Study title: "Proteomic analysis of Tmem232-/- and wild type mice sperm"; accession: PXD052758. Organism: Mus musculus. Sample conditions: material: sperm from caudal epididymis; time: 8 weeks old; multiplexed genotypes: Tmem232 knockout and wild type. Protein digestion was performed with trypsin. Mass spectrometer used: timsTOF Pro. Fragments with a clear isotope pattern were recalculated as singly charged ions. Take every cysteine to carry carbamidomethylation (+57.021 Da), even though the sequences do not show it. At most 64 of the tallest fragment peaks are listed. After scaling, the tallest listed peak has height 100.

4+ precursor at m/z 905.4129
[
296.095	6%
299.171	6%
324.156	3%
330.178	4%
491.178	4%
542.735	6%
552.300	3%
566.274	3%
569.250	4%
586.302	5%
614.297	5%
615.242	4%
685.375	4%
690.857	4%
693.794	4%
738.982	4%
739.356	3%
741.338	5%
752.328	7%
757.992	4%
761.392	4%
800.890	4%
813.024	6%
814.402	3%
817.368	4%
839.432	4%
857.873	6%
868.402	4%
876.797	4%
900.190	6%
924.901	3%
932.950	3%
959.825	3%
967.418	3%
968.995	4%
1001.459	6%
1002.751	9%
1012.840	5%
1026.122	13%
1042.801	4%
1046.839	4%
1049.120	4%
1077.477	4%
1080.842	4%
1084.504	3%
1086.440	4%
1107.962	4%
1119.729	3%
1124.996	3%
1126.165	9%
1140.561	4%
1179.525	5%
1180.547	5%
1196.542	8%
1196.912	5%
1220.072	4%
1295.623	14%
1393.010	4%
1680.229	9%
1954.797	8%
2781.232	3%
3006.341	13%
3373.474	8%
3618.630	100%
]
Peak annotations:
mz,ion
739.356,y7
813.024,y23^3
614.297,b5
1295.623,b12
932.950,b18^2
1001.459,b19^2 +D(na)
2781.232,b26
3373.474,b32
330.178,b3-H2O
3618.630,precursor
Suggested sequence: FLSEHPGGEEVLLEQAGADATESFEDVGHSPDAR with a sodium ion in place of a proton (+21.982 Da); the site is not settled
Confidence: uncertain, 40%